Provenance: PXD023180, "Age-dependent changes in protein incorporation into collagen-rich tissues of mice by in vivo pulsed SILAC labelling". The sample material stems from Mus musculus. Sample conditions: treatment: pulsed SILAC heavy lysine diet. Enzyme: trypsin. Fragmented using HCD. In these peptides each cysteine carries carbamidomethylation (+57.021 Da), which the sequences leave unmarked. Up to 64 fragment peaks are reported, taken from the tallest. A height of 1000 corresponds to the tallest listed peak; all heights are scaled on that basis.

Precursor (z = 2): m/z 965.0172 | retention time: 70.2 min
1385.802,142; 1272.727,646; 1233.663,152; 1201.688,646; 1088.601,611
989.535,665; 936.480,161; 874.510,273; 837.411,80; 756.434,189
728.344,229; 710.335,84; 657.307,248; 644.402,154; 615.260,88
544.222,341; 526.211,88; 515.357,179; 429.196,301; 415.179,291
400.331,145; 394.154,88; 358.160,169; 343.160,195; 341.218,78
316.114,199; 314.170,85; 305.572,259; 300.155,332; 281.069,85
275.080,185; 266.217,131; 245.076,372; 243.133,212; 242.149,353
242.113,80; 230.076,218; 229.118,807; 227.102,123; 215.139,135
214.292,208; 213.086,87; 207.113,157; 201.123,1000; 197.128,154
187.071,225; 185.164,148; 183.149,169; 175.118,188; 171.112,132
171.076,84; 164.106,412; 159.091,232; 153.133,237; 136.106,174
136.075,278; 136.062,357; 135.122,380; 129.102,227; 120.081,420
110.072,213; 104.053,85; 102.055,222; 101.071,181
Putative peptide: DLADELALVDVMEDK[+6.0201]LK[+6.0201], firm, 99%
Mods: a heavy SILAC label on K15 and a heavy SILAC label on K17; Explained intensity: 62%; Bond coverage: 14 of 16; Neutral mass: 1928.020 Da; Order taken from the database: D1-L2, V11-M12
Annotated peaks:
* 201.123 = a2
* 229.118 = b2
* 989.535 = y8
* 1201.688 = y10
* 1272.727 = y11
* 1088.601 = y9
* 135.122 = y1-18
* 245.076 = internal DE
* 544.222 = b5
* 300.155 = b3
* 429.196 = internal LADE
* 415.179 = b4
* 874.510 = y7
* 657.307 = b6
* 153.133 = y1
* 728.344 = b7
* 187.071 = internal AD
* 102.055 = imm E
* 243.133 = internal EL
* 316.114 = internal ADE
* 515.357 = y4
* 136.106 = y1-17
* 358.160 = internal DEL
* 644.402 = y5
* 400.331 = y3
* 1385.802 = y12
* 215.139 = internal EL-28
* 266.217 = y2
* 526.211 = b5-18
* 104.053 = imm M
* 314.170 = internal ELA
* 710.335 = b7-18